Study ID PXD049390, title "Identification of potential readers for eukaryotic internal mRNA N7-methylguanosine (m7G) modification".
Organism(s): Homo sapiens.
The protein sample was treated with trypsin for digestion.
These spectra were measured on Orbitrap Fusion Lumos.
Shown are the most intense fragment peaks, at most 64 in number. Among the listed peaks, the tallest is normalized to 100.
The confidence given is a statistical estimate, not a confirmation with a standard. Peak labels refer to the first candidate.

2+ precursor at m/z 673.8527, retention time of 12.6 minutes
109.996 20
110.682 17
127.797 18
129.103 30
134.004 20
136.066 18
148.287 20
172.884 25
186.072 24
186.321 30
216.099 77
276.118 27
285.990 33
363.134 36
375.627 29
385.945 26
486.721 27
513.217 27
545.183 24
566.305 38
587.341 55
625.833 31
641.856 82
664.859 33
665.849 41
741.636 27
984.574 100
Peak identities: 984.574 y9, 641.856 parent-CH4SO++, 216.099 b2, 587.341 y5, 566.305 y10++, 363.134 b3, 129.103 y1-H2O
Leading candidate: SQM(ox)PTAKPLETK (prob. 90%)
PTMs: oxidation on M3; Share of listed intensity explained: 45%; Backbone bonds with an ion: 3 of 11; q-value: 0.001; From protein: Transcription initiation factor TFIID subunit 3 (TAF3, Q5VWG9); Order not fixed by the main ion series: S1-Q2, P4-K7, P8-K12